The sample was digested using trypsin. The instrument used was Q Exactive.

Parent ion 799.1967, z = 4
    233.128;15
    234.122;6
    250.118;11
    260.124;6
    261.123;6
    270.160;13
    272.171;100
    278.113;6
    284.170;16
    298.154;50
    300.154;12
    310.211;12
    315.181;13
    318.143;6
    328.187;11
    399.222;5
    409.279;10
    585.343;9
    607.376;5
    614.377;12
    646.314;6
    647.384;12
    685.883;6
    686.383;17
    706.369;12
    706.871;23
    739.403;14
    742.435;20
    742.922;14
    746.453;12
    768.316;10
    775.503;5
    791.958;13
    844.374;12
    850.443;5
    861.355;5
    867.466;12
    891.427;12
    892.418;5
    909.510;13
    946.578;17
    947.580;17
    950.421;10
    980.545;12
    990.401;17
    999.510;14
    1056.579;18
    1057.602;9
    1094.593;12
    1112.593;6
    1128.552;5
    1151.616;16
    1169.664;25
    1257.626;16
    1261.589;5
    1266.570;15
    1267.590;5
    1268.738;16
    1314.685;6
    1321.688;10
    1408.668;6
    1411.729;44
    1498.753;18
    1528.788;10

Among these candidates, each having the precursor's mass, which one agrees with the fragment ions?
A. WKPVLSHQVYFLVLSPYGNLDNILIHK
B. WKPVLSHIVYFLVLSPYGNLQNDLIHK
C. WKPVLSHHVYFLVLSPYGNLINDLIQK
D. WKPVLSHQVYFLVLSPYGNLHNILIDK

B = WKPVLSHIVYFLVLSPYGNLQNDLIHK. Ion types: b and y; matched: 2 for A, 13 for B, 1 for C and 1 for D.

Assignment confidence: very high
Interpreted peaks:
284.17: y2+
739.40: y6+
867.47: y7+
980.55: y8+
1094.59: y9+
1151.62: y10+
1314.69: y11+
1411.73: y12+
706.37: y12++
1498.75: y13+
315.18: b2+
685.88: b11++
791.96: b13++
850.44: y7-NH3+
298.15: b2-NH3+
310.21: PVL internal
318.14: PYG internal
647.38: PVLSHI internal